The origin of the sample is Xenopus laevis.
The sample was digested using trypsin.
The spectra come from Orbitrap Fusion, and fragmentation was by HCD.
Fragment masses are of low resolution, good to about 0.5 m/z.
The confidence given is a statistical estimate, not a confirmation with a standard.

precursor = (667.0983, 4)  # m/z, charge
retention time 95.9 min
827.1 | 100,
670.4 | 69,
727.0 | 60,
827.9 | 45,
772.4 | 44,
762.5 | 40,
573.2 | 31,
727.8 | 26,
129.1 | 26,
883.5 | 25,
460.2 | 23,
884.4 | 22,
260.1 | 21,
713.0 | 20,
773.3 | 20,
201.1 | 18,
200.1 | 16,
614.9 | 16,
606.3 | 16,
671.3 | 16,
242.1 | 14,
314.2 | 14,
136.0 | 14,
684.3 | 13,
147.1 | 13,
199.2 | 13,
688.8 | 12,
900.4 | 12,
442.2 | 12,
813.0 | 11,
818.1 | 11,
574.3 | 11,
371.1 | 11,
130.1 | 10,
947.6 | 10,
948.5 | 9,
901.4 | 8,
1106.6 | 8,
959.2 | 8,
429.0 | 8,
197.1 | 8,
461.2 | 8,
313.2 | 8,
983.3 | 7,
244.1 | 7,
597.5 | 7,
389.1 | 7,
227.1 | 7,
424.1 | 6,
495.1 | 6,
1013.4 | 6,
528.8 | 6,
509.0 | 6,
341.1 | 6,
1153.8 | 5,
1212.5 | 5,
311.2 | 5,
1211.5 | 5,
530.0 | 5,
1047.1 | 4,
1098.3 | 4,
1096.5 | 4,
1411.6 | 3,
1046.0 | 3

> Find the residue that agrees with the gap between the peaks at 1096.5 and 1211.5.
Subtraction gives 115.0, which matches the residue mass of aspartate (D) (115.0).

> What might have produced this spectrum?
KLEGDSTDLHDQIAELQAQIAELK
Assignment confidence: very high, 99%

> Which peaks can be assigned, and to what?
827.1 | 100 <b15++>,
670.4 | 69 <b12++>,
727.0 | 60 <b13++>,
827.9 | 45 <none>,
772.4 | 44 <y7>,
762.5 | 40 <b14++>,
573.2 | 31 <y5>,
727.8 | 26 <none>,
129.1 | 26 <y1-H2O>,
883.5 | 25 <b16++ or y8-NH3>,
460.2 | 23 <y4>,
884.4 | 22 <none>,
260.1 | 21 <y2>,
713.0 | 20 <none>,
773.3 | 20 <y7 M+1>,
201.1 | 18 <none>,
200.1 | 16 <none>,
614.9 | 16 <none>,
606.3 | 16 <b11++>,
671.3 | 16 <none>,
242.1 | 14 <b2>,
314.2 | 14 <none>,
136.0 | 14 <none>,
684.3 | 13 <y6-NH3>,
147.1 | 13 <y1>,
199.2 | 13 <none>,
688.8 | 12 <none>,
900.4 | 12 <y8>,
442.2 | 12 <y4-H2O>,
813.0 | 11 <none>,
818.1 | 11 <b15-H2O++>,
574.3 | 11 <y5 M+1>,
371.1 | 11 <b3>,
130.1 | 10 <none>,
947.6 | 10 <b17++>,
948.5 | 9 <none>,
901.4 | 8 <y8 M+1>,
1106.6 | 8 <none>,
959.2 | 8 <none>,
429.0 | 8 <none>,
197.1 | 8 <none>,
461.2 | 8 <y4 M+1>,
313.2 | 8 <none>,
983.3 | 7 <none>,
244.1 | 7 <none>,
597.5 | 7 <none>,
389.1 | 7 <y3>,
227.1 | 7 <none>,
424.1 | 6 <b8++>,
495.1 | 6 <none>,
1013.4 | 6 <y9>,
528.8 | 6 <none>,
509.0 | 6 <none>,
341.1 | 6 <none>,
1153.8 | 5 <none>,
1212.5 | 5 <y22++>,
311.2 | 5 <none>,
1211.5 | 5 <b11>,
530.0 | 5 <none>,
1047.1 | 4 <b19++>,
1098.3 | 4 <none>,
1096.5 | 4 <b10>,
1411.6 | 3 <none>,
1046.0 | 3 <none>

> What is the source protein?
Myosin-9 (myh9.L, O93522), residues 1052 to 1075; the same sequence is also encoded elsewhere (other genes: 2).

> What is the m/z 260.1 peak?
m/z 260.1 is y2: the last 2 residues (LK), charge 1+.